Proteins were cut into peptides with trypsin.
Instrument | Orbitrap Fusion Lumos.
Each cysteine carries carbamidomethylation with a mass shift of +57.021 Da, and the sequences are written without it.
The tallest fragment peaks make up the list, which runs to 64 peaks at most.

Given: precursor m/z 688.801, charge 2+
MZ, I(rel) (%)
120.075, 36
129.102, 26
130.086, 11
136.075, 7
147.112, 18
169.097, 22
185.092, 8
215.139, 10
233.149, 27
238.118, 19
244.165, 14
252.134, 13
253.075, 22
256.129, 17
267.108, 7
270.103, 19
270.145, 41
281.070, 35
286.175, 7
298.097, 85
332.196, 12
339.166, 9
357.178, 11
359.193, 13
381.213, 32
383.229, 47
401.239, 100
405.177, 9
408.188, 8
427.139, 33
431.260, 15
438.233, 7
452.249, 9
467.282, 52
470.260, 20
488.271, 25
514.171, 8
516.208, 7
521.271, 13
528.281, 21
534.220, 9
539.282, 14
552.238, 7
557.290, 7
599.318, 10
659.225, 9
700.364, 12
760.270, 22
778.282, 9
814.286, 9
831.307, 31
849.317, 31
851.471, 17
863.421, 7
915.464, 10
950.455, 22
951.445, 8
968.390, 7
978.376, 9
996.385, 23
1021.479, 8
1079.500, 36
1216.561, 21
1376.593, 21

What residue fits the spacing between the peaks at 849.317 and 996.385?
The spacing of 147.068 matches phenylalanine (F), whose residue mass is 147.068.

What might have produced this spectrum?
CHESYTAFFSK
Reliability: confident

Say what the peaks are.
298.097 b2
1079.500 y9
427.139 b3
381.213 y3
849.317 b7
831.307 b7-H2O
129.102 y1-H2O
996.385 b8
950.455 y8
760.270 b6-H2O
1216.561 y10
1376.593 precursor
528.281 y4
270.103 a2
147.112 y1
700.364 y6
130.086 y1-NH3
599.318 y5
978.376 b8-H2O
659.225 b5-H2O
778.282 b6
514.171 b4
863.421 y7
136.075 imm Y
968.390 a8

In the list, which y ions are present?
y1, y3, y4, y5, y6, y7, y8, y9 and y10.

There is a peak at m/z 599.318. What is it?
The signal at m/z 599.318 corresponds to y5, namely the last 5 residues (AFFSK), charge 1+.

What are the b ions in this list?
b2, b3, b4, b6, b7 and b8.

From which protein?
Uncharacterized protein (g.13460, A0A1B6G8T2, Cuerna arida), residues 123 to 133.